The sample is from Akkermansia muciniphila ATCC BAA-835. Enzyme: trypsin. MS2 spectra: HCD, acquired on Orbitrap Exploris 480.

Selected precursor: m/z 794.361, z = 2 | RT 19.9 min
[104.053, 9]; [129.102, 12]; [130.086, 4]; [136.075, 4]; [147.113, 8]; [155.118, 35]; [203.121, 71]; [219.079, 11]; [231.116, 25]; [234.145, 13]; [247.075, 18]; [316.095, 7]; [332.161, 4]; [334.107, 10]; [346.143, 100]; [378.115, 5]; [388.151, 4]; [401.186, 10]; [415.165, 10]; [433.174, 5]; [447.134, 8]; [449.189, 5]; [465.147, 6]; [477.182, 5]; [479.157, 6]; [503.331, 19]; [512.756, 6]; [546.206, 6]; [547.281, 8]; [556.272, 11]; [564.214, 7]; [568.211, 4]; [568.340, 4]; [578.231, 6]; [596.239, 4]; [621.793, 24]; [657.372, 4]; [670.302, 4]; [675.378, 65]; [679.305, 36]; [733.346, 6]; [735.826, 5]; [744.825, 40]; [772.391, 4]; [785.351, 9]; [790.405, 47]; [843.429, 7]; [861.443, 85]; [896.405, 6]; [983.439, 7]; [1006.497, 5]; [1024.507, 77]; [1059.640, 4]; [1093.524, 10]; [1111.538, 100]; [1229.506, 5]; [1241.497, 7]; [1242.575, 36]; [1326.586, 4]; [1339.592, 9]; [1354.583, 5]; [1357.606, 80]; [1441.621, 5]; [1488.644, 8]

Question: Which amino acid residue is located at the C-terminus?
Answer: Lysine (K)

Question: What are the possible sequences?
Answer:
- VMDMSYADGDRISK | 99%

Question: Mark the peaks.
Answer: imm. M at 104.053, y1-18 at 129.102, y1-17 at 130.086, imm. Y at 136.075, y1 at 147.113, a2 at 203.121, internal MS at 219.079, b2 at 231.116, y2 at 234.145, internal MD at 247.075, internal DMS-18 at 316.095, internal DMS at 334.107, b3 at 346.143, internal MDM at 378.115, a4 at 449.189, internal MDMS at 465.147, b4 at 477.182, y4 at 503.331, y9^2+ at 512.756, b5-18 at 546.206, y10^2+ at 556.272, b5 at 564.214, y11^2+ at 621.793, y6-18 at 657.372, y12-18^2+ at 670.302, y6 at 675.378, y12^2+ at 679.305, y13-18^2+ at 735.826, y13^2+ at 744.825, y7-18 at 772.391, prec-18^2+ at 785.351, y7 at 790.405, y8-18 at 843.429, y8 at 861.443, y9-18 at 1006.497, y9 at 1024.507, y10-18 at 1093.524, y10 at 1111.538, b11 at 1241.497, y11 at 1242.575, a12 at 1326.586, y12-18 at 1339.592, b12 at 1354.583, y12 at 1357.606, b13 at 1441.621, y13 at 1488.644

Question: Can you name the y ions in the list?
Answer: y1, y2, y4, y6, y7, y8, y9, y10, y11, y12 and y13.